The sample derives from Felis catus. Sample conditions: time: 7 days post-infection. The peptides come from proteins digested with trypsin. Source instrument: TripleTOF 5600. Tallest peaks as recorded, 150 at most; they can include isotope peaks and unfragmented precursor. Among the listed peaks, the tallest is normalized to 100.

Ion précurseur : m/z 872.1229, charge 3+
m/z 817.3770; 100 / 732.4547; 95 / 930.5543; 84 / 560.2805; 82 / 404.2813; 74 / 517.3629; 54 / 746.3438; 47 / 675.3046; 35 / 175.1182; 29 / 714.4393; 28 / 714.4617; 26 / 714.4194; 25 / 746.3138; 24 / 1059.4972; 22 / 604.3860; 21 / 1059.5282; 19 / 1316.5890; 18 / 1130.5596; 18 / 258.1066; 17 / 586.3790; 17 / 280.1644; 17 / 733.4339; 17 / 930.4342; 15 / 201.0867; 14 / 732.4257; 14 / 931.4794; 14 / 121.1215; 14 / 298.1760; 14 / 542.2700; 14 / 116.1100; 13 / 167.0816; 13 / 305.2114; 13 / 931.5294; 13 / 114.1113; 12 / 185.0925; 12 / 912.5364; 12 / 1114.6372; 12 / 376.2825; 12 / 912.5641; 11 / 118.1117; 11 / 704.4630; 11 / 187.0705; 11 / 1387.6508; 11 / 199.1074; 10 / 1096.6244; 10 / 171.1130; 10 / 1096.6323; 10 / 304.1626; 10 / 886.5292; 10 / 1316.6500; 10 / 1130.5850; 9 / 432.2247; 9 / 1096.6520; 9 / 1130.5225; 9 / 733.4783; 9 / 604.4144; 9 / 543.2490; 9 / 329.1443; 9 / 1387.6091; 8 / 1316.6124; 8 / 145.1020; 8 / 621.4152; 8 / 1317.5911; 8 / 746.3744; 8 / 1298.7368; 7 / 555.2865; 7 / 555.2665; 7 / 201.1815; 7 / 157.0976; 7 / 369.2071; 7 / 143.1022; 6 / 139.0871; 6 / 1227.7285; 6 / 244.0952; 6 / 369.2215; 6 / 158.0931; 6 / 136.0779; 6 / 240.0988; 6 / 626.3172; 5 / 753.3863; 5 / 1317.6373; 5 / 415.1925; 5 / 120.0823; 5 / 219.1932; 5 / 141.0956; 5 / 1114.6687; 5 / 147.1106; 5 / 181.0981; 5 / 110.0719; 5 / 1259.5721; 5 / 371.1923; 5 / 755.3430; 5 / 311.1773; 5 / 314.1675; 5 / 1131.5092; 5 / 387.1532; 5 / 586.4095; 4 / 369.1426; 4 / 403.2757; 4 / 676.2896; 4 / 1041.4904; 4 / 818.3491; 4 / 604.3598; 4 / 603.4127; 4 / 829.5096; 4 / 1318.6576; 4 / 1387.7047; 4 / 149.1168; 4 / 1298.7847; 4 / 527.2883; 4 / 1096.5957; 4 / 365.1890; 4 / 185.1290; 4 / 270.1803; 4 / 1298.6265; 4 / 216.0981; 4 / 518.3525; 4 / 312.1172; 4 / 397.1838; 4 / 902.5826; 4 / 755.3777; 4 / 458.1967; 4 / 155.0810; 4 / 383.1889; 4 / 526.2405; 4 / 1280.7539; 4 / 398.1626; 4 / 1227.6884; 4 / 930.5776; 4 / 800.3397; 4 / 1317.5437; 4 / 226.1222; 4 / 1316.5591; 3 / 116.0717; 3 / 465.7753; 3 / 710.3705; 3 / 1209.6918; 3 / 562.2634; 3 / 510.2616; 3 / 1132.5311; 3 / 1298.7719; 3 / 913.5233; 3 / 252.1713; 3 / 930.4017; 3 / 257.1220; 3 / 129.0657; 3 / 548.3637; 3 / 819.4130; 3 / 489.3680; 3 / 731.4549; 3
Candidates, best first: {"(+304.21)-VLSQPTPSLAGEAELAADQQER": 0.99}
Monoisotopic mass: 2613.3553 Da | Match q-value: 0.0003 | From protein: Nucleotide exchange factor Fes1 domain-containing protein (HSPBP1, A0ABI8AR15) | Location: 97-118 | Neutral mass: 2613.347 Da | Residues whose order the peaks leave open: P7-S8, E14-L15
Identified fragments:
114.1113 tag reporter
116.1100 tag reporter
118.1117 tag reporter
121.1215 tag reporter
129.0657 int(AG)
157.0976 int(PS-CO)
158.0931 y1-NH3
167.0816 int(PS-H2O)
171.1130 int(PT-CO)
175.1182 y1
181.0981 int(PT-H2O)
185.0925 int(PS)
185.1290 int(LA)
187.0705 int(GE)
199.1074 int(PT)
201.0867 int(EA)
216.0981 int(SQ)
240.0988 int(QE-H2O)
257.1220 int(QQ)
258.1066 int(QE)
280.1644 int(PSL-H2O)
298.1760 int(PSL)
304.1626 y2
305.2114 whole tag
329.1443 y5-H2O^2
371.1923 int(LAGE)
376.2825 a1
383.1889 int(PTPS)
387.1532 int(GEAE)
404.2813 b1
415.1925 y3-NH3
432.2247 y3
489.3680 a2
517.3629 b2
542.2700 y4-H2O
543.2490 y4-NH3
560.2805 y4
586.3790 b3-H2O
604.3860 b3
675.3046 y5
704.4630 a4
714.4393 b4-H2O
732.4547 b4
746.3438 y6
800.3397 y7-NH3
817.3770 y7
829.5096 b5
912.5364 b6-H2O
913.5233 b6-NH3
930.5543 b6
1041.4904 y9-H2O
1059.4972 y9
1096.6323 b8-H2O
1114.6372 b8
1130.5596 y10
1209.6918 b9-H2O
1227.7285 b9
1259.5721 y11
1280.7539 b10-H2O
1298.7368 b10
1316.6124 y12
1387.6508 y13